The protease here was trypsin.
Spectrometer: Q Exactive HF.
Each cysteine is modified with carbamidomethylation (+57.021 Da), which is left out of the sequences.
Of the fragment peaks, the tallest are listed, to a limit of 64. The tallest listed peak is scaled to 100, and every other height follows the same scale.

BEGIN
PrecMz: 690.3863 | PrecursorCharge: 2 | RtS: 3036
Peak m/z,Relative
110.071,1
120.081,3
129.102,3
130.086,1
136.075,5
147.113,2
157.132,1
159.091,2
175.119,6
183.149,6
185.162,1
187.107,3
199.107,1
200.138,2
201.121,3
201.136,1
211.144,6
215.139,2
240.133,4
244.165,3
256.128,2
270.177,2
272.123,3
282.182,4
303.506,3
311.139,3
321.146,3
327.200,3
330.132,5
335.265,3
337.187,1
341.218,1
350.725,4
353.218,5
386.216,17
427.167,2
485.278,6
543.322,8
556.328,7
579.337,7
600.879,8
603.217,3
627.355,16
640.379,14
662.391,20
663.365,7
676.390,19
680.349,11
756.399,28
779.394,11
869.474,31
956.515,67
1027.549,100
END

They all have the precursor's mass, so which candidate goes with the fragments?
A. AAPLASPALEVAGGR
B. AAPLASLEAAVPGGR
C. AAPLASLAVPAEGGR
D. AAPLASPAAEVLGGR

B, peptide AAPLASLEAAVPGGR. b and y ion matches: 6 for A, 11 for B, 7 for C and 6 for D.

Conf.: 99%
Peak annotations: 175.119 is y1+ +R, 386.216 is y4+ +PGG, 485.278 is y5+ +V, 556.328 is y6+ +A, 627.355 is y7+ +A, 756.399 is y8+ +E, 869.474 is y9+ +L, 956.515 is y10+ +S, 1027.549 is y11+ +A, 240.133 is b3+ +AAP, 353.218 is b4+ +L, 183.149 is internal PL-CO, 201.121 is internal SL, 211.144 is internal PL, 272.123 is internal EAA, 282.182 is internal APL